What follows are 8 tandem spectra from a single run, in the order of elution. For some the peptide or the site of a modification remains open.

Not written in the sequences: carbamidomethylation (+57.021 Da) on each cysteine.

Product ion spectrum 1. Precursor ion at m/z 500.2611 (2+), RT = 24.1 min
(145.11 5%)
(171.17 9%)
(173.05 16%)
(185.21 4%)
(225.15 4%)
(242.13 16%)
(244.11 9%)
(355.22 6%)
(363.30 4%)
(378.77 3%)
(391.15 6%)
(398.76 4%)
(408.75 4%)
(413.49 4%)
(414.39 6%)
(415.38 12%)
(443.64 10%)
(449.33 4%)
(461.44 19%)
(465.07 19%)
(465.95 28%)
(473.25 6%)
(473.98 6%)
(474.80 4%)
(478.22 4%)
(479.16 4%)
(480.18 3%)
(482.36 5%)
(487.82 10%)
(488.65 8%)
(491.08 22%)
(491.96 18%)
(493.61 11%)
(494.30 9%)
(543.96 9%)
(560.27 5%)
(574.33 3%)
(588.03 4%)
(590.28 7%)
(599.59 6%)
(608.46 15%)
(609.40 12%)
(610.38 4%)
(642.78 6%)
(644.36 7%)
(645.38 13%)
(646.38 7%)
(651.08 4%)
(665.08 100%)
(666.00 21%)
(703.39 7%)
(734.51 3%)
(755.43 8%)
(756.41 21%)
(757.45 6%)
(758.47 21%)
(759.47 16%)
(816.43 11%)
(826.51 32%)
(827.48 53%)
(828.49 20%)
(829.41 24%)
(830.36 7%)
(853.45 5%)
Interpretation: TAAFN[Deamidated]YAIK
Confidence in the match: 98%
Calculated monoisotopic mass: 998.5073 Da | Intensity explained: 23% | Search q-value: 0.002
Marked peaks:
| m/z | ion |
|---|---|
| 494.30 | y4 |
| 756.41 | y6 |
| 378.77 | y6^2+ |
| 827.48 | y7 |
| 173.05 | b2 |
| 244.11 | b3 |
| 391.15 | b4 |
| 853.45 | b8 |
| 242.13 | y2-18 |
| 145.11 | a2 |
| 478.22 | a5 |
| 757.45 | y6 M+1 |
| 828.49 | y7 M+1 |

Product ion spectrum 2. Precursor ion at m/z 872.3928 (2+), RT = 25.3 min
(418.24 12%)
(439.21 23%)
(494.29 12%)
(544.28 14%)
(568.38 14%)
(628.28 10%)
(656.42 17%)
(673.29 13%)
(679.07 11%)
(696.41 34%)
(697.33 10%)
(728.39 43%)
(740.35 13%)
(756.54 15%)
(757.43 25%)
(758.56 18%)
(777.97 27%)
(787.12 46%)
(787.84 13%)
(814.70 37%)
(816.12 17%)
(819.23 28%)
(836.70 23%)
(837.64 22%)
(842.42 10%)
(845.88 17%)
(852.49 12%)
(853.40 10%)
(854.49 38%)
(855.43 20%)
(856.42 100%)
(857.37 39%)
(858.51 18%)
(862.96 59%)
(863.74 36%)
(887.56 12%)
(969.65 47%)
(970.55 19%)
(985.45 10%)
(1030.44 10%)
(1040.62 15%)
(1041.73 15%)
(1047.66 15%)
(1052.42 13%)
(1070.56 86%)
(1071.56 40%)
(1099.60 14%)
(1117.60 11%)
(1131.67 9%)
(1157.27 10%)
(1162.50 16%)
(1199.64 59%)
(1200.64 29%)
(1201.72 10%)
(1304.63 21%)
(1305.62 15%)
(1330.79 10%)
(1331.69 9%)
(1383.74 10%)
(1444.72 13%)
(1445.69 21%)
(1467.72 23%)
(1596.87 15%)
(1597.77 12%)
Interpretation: VAQNMETLCQEYEK isolated at M+1
Confidence in the match: 99%
Calculated monoisotopic mass: 1741.7651 Da | Intensity explained: 56% | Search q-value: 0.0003
Marked peaks:
| m/z | ion |
|---|---|
| 439.21 | y3 |
| 568.38 | y4 |
| 696.41 | y5 |
| 856.42 | y6 |
| 969.65 | y7 |
| 1070.56 | y8 |
| 1199.64 | y9 |
| 1444.72 | y11 |
| 787.12 | y12^2+ |
| 544.28 | b5 |
| 673.29 | b6 |
| 887.56 | b8 |
| 1047.66 | b9 |
| 1304.63 | b11 |
| 1467.72 | b12 |
| 1596.87 | b13 |
| 656.42 | b6-17 |
| 757.43 | b7-17 |
| 1030.44 | b9-17 |
| 862.96 | precursor-18^2+ |
| 697.33 | y5 M+1 |
| 857.37 | y6 M+1 |
| 970.55 | y7 M+1 |
| 1071.56 | y8 M+1 |
| 1200.64 | y9 M+1 |
| 1305.62 | b11 M+1 |
| 1597.77 | b13 M+1 |

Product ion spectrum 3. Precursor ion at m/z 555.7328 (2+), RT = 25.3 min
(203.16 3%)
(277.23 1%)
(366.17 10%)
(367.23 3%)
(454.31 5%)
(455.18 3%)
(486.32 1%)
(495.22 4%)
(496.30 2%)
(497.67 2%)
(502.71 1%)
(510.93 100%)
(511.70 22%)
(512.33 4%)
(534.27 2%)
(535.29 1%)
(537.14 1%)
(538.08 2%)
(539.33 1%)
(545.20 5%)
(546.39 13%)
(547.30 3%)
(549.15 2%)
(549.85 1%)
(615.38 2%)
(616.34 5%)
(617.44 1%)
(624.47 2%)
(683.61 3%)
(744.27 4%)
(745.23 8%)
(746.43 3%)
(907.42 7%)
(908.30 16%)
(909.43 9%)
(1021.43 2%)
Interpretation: N[Deamidated]NQEEEYLA
Confidence in the match: 45%
Lower-ranked matches: NN[Deamidated]QEEEYLA, 40%; NNQ[Deamidated]EEEYLA, 10%
Marked peaks for the first candidate:
| m/z | ion |
|---|---|
| 203.16 | y2 |
| 366.17 | y3 |
| 495.22 | y4 |
| 616.34 | b5 |
| 745.23 | b6 |
| 908.30 | b7 |
| 1021.43 | b8 |
| 546.39 | precursor-18^2+ |
| 367.23 | y3 M+1 |
| 617.44 | b5 M+1 |
| 909.43 | b7 M+1 |

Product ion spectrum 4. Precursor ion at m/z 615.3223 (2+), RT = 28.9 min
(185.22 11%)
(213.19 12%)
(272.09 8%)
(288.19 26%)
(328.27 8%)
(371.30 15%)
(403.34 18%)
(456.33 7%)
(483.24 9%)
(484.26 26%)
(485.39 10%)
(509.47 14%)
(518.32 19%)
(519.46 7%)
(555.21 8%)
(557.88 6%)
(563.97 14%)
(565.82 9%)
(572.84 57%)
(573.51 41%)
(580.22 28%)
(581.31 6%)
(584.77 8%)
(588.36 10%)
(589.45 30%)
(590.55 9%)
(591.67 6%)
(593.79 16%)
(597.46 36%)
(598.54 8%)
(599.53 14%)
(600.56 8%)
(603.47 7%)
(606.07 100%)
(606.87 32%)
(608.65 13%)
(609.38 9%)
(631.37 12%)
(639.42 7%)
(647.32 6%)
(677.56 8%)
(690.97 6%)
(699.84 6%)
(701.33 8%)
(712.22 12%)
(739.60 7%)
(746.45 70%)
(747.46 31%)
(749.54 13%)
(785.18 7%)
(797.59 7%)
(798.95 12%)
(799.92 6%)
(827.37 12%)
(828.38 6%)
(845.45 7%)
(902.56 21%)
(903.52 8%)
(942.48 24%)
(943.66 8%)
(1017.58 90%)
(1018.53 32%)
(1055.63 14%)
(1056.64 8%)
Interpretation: VIDGVDLDN[Deamidated]IR
Confidence in the match: 99%
Calculated monoisotopic mass: 1228.6299 Da | Intensity explained: 54% | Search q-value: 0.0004
Marked peaks:
| m/z | ion |
|---|---|
| 288.19 | y2 |
| 403.34 | y3 |
| 518.32 | y4 |
| 631.37 | y5 |
| 746.45 | y6 |
| 845.45 | y7 |
| 902.56 | y8 |
| 1017.58 | y9 |
| 509.47 | y9^2+ |
| 565.82 | y10^2+ |
| 213.19 | b2 |
| 328.27 | b3 |
| 484.26 | b5 |
| 599.53 | b6 |
| 942.48 | b9 |
| 1055.63 | b10 |
| 185.22 | a2 |
| 456.33 | a5 |
| 606.07 | precursor-18^2+ |
| 485.39 | b5 M+1 |
| 519.46 | y4 M+1 |
| 747.46 | y6 M+1 |
| 903.52 | y8 M+1 |
| 943.66 | b9 M+1 |
| 1018.53 | y9 M+1 |
| 1056.64 | b10 M+1 |

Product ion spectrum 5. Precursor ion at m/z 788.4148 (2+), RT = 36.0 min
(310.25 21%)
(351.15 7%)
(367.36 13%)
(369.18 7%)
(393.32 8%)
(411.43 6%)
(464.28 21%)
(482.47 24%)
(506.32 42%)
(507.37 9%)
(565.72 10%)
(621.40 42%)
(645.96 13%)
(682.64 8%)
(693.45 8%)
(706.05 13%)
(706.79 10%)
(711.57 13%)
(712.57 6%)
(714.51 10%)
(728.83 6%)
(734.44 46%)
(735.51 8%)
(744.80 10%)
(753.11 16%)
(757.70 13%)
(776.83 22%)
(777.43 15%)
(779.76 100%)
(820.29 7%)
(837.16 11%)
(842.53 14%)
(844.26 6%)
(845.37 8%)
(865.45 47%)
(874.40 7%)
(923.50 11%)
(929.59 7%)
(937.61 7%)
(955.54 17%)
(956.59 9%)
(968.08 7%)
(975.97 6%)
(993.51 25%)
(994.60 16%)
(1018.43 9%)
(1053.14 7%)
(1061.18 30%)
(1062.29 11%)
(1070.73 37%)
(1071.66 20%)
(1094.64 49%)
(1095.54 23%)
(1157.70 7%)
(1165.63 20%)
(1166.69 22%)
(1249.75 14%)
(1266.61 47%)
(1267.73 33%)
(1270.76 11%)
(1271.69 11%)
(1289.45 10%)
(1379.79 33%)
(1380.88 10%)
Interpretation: PVITATQMLDSMIR
Confidence in the match: 99%
Calculated monoisotopic mass: 1574.8160 Da | Intensity explained: 69% | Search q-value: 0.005
Marked peaks:
| m/z | ion |
|---|---|
| 506.32 | y4 |
| 621.40 | y5 |
| 734.44 | y6 |
| 865.45 | y7 |
| 993.51 | y8 |
| 1094.64 | y9 |
| 1165.63 | y10 |
| 1266.61 | y11 |
| 1379.79 | y12 |
| 310.25 | b3 |
| 411.43 | b4 |
| 482.47 | b5 |
| 711.57 | b7 |
| 842.53 | b8 |
| 955.54 | b9 |
| 1070.73 | b10 |
| 1157.70 | b11 |
| 393.32 | b4-18 |
| 464.28 | b5-18 |
| 693.45 | b7-18 |
| 937.61 | b9-18 |
| 1270.76 | b12-18 |
| 779.76 | precursor-18^2+ |
| 507.37 | y4 M+1 |
| 712.57 | b7 M+1 |
| 735.51 | y6 M+1 |
| 956.59 | b9 M+1 |
| 994.60 | y8 M+1 |
| 1071.66 | b10 M+1 |
| 1095.54 | y9 M+1 |
| 1267.73 | y11 M+1 |
| 1380.88 | y12 M+1 |

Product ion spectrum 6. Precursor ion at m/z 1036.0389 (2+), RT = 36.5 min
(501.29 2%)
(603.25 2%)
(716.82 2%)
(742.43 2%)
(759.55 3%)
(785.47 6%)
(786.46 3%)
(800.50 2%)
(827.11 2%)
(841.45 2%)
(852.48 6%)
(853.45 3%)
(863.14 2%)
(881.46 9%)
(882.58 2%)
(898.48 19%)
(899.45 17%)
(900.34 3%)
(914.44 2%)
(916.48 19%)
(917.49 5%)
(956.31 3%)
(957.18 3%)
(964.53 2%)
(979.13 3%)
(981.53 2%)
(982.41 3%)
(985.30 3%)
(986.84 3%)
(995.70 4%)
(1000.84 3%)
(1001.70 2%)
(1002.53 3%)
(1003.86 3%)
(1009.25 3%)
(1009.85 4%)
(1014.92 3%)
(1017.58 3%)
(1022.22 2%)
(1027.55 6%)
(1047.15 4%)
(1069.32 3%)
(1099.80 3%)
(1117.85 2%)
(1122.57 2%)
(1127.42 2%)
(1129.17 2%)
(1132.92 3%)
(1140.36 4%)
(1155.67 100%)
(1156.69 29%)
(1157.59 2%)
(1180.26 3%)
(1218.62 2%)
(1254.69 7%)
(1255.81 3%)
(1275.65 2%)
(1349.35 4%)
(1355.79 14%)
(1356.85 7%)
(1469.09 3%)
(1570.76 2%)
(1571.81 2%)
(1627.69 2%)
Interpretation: INN[Deamidated]MEITVPEGITVLEAAR
Confidence in the match: 45%
Lower-ranked matches: IN[Deamidated]NMEITVPEGITVLEAAR, 40%
Marked peaks for the first candidate:
| m/z | ion |
|---|---|
| 759.55 | y7 |
| 1155.67 | y11 |
| 1254.69 | y12 |
| 1355.79 | y13 |
| 603.25 | b5 |
| 916.48 | b8 |
| 800.50 | b7-17 |
| 898.48 | b8-18 |
| 917.49 | b8 M+1 |
| 1156.69 | y11 M+1 |
| 1255.81 | y12 M+1 |
| 1356.85 | y13 M+1 |

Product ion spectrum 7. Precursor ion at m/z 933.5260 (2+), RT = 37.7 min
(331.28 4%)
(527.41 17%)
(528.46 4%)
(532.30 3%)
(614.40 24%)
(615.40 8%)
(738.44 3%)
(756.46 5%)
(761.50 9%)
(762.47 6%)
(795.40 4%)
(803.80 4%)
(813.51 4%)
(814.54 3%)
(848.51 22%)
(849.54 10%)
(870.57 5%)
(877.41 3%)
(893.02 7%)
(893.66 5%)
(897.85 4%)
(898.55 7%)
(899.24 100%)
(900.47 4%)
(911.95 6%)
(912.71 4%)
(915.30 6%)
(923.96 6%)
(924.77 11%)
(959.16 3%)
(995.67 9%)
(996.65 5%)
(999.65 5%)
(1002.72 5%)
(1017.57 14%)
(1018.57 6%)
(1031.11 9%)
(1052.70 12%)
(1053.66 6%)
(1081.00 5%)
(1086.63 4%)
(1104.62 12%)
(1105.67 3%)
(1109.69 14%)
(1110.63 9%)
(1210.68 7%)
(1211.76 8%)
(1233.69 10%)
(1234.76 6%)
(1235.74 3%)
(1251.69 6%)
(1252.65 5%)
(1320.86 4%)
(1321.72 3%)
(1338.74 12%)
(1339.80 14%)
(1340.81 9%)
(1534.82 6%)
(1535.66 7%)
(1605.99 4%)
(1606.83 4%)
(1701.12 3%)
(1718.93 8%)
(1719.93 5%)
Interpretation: IVSLLETGGFSFSPVALK isolated at M+1
Confidence in the match: 99%
Calculated monoisotopic mass: 1864.0346 Da | Intensity explained: 61% | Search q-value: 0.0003
Marked peaks:
| m/z | ion |
|---|---|
| 331.28 | y3 |
| 527.41 | y5 |
| 614.40 | y6 |
| 761.50 | y7 |
| 848.51 | y8 |
| 995.67 | y9 |
| 1052.70 | y10 |
| 1109.69 | y11 |
| 1210.68 | y12 |
| 1339.80 | y13 |
| 756.46 | b7 |
| 813.51 | b8 |
| 870.57 | b9 |
| 1017.57 | b10 |
| 1104.62 | b11 |
| 1251.69 | b12 |
| 1338.74 | b13 |
| 1534.82 | b15 |
| 1605.99 | b16 |
| 1718.93 | b17 |
| 738.44 | b7-18 |
| 795.40 | b8-18 |
| 999.65 | b10-18 |
| 1086.63 | b11-18 |
| 1233.69 | b12-18 |
| 1320.86 | b13-18 |
| 528.46 | y5 M+1 |
| 615.40 | y6 M+1 |
| 762.47 | y7 M+1 |
| 849.54 | y8 M+1 |
| 996.65 | y9 M+1 |
| 1018.57 | b10 M+1 |
| 1053.66 | y10 M+1 |
| 1105.67 | b11 M+1 |
| 1110.63 | y11 M+1 |
| 1234.76 | b12-18 M+1 |
| 1252.65 | b12 M+1 |
| 1340.81 | y13 M+1 |
| 1535.66 | b15 M+1 |
| 1606.83 | b16 M+1 |
| 1719.93 | b17 M+1 |

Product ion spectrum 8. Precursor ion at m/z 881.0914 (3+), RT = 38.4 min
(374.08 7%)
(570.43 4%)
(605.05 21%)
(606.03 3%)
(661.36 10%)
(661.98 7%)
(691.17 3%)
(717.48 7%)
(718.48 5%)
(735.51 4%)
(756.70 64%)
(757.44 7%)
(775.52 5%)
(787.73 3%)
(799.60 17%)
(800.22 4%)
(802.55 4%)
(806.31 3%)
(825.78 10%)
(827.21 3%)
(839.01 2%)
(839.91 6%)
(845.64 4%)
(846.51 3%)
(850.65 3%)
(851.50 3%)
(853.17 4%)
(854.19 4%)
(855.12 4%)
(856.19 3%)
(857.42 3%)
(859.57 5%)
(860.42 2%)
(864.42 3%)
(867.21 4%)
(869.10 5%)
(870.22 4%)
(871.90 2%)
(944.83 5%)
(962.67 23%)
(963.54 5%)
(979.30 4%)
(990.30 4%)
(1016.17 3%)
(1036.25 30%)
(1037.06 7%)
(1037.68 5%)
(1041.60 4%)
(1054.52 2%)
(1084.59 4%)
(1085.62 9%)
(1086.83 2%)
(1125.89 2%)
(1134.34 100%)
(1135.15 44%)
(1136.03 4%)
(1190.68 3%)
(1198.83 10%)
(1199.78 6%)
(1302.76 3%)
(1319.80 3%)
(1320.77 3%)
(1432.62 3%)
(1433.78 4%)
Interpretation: DEEPVFCITDLLPHLSQEQNQK isolated at M+1
Confidence in the match: 90%
Calculated monoisotopic mass: 2639.2537 Da | Intensity explained: 58% | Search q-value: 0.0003
Marked peaks:
| m/z | ion |
|---|---|
| 605.05 | y10^2+ |
| 661.36 | y11^2+ |
| 775.52 | y13^2+ |
| 825.78 | y14^2+ |
| 962.67 | y16^2+ |
| 1036.25 | y17^2+ |
| 1085.62 | y18^2+ |
| 1134.34 | y19^2+ |
| 1198.83 | y20^2+ |
| 799.60 | y20^3+ |
| 374.08 | b3 |
| 570.43 | b5 |
| 990.30 | b8 |
| 1432.62 | b12 |
| 756.70 | y19^3+ or b13-18^2+ |

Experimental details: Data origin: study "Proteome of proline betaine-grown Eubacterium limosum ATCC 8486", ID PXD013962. Species: Eubacterium limosum. Conditions of this sample: strain: ATCC 8486; material: cells; medium: defined medium with 50 mM proline betaine; treatment: growth substrate proline betaine. For digestion, trypsin was used. Spectrometer: Orbitrap Fusion. The fragment scans are low resolution (about ±0.5 m/z).